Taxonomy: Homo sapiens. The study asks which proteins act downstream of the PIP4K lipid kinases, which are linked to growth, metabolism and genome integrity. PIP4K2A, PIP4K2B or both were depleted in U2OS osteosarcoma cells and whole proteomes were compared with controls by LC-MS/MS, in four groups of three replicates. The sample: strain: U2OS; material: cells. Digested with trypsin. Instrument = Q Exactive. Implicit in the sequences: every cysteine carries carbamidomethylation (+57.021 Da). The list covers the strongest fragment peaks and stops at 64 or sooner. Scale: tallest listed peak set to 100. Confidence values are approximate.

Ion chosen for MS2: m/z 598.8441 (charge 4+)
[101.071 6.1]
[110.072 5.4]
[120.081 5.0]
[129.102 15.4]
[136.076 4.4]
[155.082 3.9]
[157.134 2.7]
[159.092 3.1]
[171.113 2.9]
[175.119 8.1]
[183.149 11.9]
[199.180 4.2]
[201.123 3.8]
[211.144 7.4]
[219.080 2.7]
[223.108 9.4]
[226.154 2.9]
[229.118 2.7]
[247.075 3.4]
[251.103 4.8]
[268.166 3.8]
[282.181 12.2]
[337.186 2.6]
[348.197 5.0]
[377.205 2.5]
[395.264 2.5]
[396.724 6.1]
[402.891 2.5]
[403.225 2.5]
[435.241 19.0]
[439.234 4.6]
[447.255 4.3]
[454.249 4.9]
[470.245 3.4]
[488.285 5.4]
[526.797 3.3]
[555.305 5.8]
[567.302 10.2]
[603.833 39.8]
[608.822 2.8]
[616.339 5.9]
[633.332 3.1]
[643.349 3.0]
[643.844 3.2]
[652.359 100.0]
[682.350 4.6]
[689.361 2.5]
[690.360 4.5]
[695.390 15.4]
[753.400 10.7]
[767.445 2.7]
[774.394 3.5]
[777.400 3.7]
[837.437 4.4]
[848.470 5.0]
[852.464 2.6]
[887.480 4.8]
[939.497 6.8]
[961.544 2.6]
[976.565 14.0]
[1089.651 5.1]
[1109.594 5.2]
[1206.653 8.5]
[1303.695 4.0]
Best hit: KPPMLQPLALPPGLSVHQALER (prob. 0.99)
Molecular formula: C109H182N30O28S
Monoisotopic mass: 2391.3461 Da
Mass error: +0.5 ppm
Intensity explained: 76%
Bond coverage: 15 of 21
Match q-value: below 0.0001
Residues whose order the peaks leave open: K1-P2, P3-M4, L5-Q6, L8-A9, A19-E21
Ions assigned:
652.359 → y12(2+)
603.833 → y11(2+)
435.241 → y12(3+)
695.390 → b6
976.565 → b9
282.181 → internal PLA
183.149 → internal PL-CO
753.400 → y6
1206.653 → y11
175.119 → y1
211.144 → internal PL
939.497 → y8
396.724 → b7(2+)
101.071 → immonium Q
616.339 → y5
555.305 → y10(2+)
110.072 → immonium H
488.285 → y4
1109.594 → y10
1089.651 → b10
348.197 → b6(2+)
454.249 → b4
439.234 → internal PPML
1303.695 → y12
155.082 → internal PG
201.123 → internal LS
268.166 → internal PGL
470.245 → y8(2+)
526.797 → y9(2+)
643.844 → y12-NH3(2+)
643.349 → y12-H2O(2+)
226.154 → b2
171.113 → internal GL
852.464 → y7
961.544 → y18-NH3(2+)
377.205 → y6(2+)
403.225 → y11(3+) iso1
402.891 → y11(3+)
395.264 → internal PLAL